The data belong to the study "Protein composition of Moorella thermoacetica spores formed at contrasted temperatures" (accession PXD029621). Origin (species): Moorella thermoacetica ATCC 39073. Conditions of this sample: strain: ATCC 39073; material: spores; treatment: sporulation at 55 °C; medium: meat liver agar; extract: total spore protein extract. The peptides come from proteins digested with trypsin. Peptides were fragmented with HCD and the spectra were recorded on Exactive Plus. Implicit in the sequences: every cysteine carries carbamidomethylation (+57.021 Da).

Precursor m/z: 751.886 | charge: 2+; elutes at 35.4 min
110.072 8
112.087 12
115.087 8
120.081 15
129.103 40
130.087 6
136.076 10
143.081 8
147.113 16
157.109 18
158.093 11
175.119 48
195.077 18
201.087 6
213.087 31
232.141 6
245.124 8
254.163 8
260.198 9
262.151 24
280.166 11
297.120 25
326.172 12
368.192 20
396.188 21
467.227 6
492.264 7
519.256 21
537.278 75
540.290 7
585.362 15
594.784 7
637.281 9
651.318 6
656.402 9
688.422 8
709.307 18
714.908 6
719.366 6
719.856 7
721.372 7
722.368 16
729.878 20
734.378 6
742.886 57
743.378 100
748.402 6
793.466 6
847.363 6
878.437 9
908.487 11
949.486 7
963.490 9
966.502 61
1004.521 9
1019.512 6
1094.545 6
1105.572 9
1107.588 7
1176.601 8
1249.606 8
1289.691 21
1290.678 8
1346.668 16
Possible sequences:
1. RPGQTPTLDQFSR (very high)
Modifications: none
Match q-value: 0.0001
Peak identities:
m/z 112.09: imm. R-NH3
m/z 120.08: imm. F
m/z 157.11: y1-H2O
m/z 158.09: y1-NH3
m/z 175.12: y1
m/z 245.12: y2-NH3
m/z 254.16: b2
m/z 262.15: y2
m/z 537.28: y4
m/z 540.29: b5
m/z 742.89: p-H2O(2+)
m/z 743.38: p-NH3(2+)
m/z 963.49: y8
m/z 966.50: b9
m/z 1346.67: y12